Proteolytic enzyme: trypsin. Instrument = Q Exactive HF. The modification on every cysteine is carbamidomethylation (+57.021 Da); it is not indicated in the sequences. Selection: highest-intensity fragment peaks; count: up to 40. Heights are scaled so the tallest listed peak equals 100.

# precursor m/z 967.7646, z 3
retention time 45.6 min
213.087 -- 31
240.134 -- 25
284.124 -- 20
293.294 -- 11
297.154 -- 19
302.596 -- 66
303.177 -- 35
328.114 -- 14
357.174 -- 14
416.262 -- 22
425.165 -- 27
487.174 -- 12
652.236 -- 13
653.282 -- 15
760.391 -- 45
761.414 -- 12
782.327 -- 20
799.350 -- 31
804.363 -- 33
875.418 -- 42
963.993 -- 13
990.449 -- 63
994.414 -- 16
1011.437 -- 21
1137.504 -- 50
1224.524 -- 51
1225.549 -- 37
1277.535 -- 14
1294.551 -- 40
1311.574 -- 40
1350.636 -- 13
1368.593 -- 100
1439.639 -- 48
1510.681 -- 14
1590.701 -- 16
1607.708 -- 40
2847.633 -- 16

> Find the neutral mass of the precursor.
2900.272 Da = 3 × (m/z − 1.00728).

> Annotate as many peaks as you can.
303.177: y(2) +QR
416.262: y(3) +I
760.391: y(6) +SQE
875.418: y(7) +D
990.449: y(8) +D
1137.504: y(9) +F
1311.574: y(11) +SS
1368.593: y(12) +G
1439.639: y(13) +A
1510.681: y(14) +A
1607.708: y(15) +P
804.363: y(15) 2+
799.350: b(7)
1011.437: b(9) +PD
1294.551: b(12) +PDA
1590.701: b(16)
653.282: b(6)-NH3
782.327: b(7)-NH3
994.414: b(9)-NH3
1277.535: b(12)-NH3
213.087: PD internal
240.134: APA internal
284.124: PDA internal
297.154: PAAG internal
328.114: DPD internal
425.165: PDPD internal
487.174: NENE internal

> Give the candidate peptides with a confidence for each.
IQANENEPDPDAPAAGSSFDDSQEIQR (99%)

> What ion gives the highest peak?
Identity of m/z 1368.593: y(12) - the last 12 residues (GSSFDDSQEIQR), charge 1+.

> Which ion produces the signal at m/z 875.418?
The annotation at m/z 875.418 is y(7), which stands for the last 7 residues (DSQEIQR), charge 1+.

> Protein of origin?
Glutathione S-transferase omega-like 2 (ASPBRDRAFT_59296, A0A1L9U5A7), residues 775 to 801.

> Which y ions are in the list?
y2, y3, y6, y7, y8, y9, y11, y12, y13, y14 and y15.